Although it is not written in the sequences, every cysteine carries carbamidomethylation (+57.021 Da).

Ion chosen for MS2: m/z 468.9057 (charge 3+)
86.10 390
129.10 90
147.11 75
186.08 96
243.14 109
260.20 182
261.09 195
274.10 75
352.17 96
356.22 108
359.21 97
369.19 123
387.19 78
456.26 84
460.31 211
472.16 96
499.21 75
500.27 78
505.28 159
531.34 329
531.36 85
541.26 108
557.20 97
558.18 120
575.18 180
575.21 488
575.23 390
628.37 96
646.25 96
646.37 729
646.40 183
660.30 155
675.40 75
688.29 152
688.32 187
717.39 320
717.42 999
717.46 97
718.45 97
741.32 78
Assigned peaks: 147.11 y1+ +K; 260.20 y2+ +L; 460.31 y4+ +SL; 531.34 y5+ +A; 646.37 y6+ +D; 717.42 y7+ +A; 359.21 y7++; 261.09 b2+ +ME; 575.21 b5+ +EQG; 688.29 b6+ +L; 628.37 y6-H2O+; 557.20 b5-H2O+; 558.18 b5-NH3+; 741.32 b7-H2O+; 86.10 immonium L/I
Likeliest peptide: MEEQGLADASLLK - confident
Chemical formula: C59H101N15O22S | Calculated monoisotopic mass: 1403.6966 Da | Precursor mass error: -1.0 ppm | Cleavages seen: 8 of 12 | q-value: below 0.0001 | Neutral mass: 1403.695 Da

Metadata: The sample was sourced from Homo sapiens. Sample conditions: material: induced pluripotent stem cells; strain: 32R1-P32. Cleavage enzyme: trypsin. The experiment used TripleTOF 5600 as its mass spectrometer.